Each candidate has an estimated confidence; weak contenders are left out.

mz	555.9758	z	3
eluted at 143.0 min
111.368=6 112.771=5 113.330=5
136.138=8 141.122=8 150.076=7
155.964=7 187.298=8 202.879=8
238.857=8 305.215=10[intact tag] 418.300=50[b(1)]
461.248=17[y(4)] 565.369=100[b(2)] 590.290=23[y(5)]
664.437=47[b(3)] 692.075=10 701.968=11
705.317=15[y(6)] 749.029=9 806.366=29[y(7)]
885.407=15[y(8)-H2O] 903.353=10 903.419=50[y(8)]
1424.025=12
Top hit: [TMTpro]-LFVVPTDESQAR, near certain, 99%
Mods: a TMTpro tag on the N-terminus; Theoretical neutral mass: 1664.9058 Da; Precursor mass error: -0.2 ppm; Bond coverage: 8 of 11; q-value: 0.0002

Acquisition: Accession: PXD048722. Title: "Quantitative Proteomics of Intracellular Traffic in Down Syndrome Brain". The sample originates from Mus musculus. The protease here was trypsin. Spectrometer: Orbitrap Fusion.